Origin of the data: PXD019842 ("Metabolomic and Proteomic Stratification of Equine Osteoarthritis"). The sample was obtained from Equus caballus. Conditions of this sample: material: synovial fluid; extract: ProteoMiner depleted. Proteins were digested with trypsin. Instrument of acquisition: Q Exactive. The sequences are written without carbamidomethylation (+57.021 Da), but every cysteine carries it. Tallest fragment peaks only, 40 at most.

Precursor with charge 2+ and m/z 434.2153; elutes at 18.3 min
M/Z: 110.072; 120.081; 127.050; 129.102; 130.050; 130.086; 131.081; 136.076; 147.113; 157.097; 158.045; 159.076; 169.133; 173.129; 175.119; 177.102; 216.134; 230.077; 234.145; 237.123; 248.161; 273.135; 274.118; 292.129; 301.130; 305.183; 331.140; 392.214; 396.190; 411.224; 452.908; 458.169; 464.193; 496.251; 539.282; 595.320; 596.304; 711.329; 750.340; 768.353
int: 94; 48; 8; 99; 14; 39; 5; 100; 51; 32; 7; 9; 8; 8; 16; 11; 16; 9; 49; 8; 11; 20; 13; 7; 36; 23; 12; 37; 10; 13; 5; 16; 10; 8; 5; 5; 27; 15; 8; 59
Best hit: VGDGFSASK
How sure: 99%
Other possibilities: none found
Explained intensity: 57%; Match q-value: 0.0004; Observed mass: 866.416 Da; Order not shown by the fragments: none
Peak identities: y1 at 147.113 | y2 at 234.145 | y3 at 305.183 | y4 at 392.214 | y5 at 539.282 | y6 at 596.304 | y7 at 711.329 | y8 at 768.353 | b2 at 157.097 | y1-NH3 at 130.086 | y2-H2O at 216.134 | y8-H2O at 750.340 | a2 at 129.102 | int. SA-CO at 131.081 | int. SA at 159.076 | int. GDG at 230.077 | int. GFS-H2O at 274.118 | int. GFS at 292.129 | immonium F at 120.081